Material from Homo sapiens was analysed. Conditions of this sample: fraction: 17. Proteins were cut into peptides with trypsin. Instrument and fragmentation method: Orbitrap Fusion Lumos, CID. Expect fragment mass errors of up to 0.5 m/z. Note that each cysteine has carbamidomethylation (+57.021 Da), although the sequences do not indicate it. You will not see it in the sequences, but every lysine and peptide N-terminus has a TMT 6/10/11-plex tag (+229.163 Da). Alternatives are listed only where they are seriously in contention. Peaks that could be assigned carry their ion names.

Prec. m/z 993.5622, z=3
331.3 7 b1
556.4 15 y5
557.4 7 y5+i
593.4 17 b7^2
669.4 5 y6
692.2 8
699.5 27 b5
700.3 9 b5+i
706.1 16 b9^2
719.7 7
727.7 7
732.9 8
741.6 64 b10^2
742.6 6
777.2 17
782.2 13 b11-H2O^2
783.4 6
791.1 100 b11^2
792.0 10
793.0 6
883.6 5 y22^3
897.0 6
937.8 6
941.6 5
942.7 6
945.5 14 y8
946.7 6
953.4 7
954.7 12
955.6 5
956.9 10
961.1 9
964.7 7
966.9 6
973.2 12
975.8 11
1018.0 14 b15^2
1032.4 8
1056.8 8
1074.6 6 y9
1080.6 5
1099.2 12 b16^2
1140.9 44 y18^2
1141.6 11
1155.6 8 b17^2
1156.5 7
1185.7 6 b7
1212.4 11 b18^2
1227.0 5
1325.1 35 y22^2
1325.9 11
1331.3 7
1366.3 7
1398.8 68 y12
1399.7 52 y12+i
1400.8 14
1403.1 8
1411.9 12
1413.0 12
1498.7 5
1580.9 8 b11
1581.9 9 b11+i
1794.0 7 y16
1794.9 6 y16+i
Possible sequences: {"TPVGDKEPQAVPNIEYLLPNIGR": "firm, 99%"}
Monoisotopic mass: 2977.6643 Da; Cleavages seen: 11 of 22; Protein match: Rho GTPase-activating protein 23 (ARHGAP23, Q9P227); Protein positions: 1107-1129; Species: Homo sapiens; Measured neutral mass: 2977.665 Da; Order not shown by the fragments: P2-D5, K6-E7, P8-Q9, P12-I14, P19-R23